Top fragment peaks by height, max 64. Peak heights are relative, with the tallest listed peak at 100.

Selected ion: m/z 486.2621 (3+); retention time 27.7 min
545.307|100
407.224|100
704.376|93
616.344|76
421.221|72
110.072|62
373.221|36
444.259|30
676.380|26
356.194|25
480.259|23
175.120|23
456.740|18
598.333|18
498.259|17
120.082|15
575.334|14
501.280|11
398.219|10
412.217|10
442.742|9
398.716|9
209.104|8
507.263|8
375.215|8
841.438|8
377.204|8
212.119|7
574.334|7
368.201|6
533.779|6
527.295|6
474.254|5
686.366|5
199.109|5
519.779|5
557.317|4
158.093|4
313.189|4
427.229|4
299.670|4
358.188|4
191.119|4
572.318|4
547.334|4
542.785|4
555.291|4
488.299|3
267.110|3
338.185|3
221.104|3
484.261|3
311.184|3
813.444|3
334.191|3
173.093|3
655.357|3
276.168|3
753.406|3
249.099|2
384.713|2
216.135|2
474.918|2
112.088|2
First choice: FARLSEHATAPTR
Reliability: 99%
Mods: none; Elemental formula: C63H101N21O19; Monoisotopic mass: 1455.7583 Da; Explained intensity: 80%; From protein: Deoxyuridine 5'-triphosphate nucleotidohydrolase, mitochondrial (DUT, P33316); Precursor neutral mass: 1455.764 Da
Fragment assignments:
545.307,y5
704.376,b6
616.344,y6
421.221,b7²⁺
110.072,immonium H
373.221,y3
444.259,y4
676.380,a6
356.194,y3-NH3
480.259,precursor-H2O³⁺
175.120,y1
456.740,b8²⁺
598.333,y6-H2O
498.259,b9-H2O²⁺
120.082,immonium F
575.334,b5
412.217,b7-H2O²⁺
209.104,HA internal
507.263,b9²⁺
375.215,b3
841.438,b7
377.204,y7²⁺
368.201,y7-H2O²⁺
533.779,b10-H2O²⁺
527.295,y5-H2O
686.366,b6-H2O
199.109,PT internal
557.317,b5-H2O
158.093,y1-NH3
427.229,y4-NH3
299.670,y6-H2O²⁺
358.188,b3-NH3
191.119,a2
547.334,a5
542.785,b10²⁺
488.299,b4
267.110,EH internal
813.444,a7
173.093,AT internal
655.357,y12²⁺
276.168,y2
753.406,y7
249.099,EH-H2O internal
112.088,immonium R-NH3

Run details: Source species: Homo sapiens. The digestion used trypsin. Acquired with HCD fragmentation.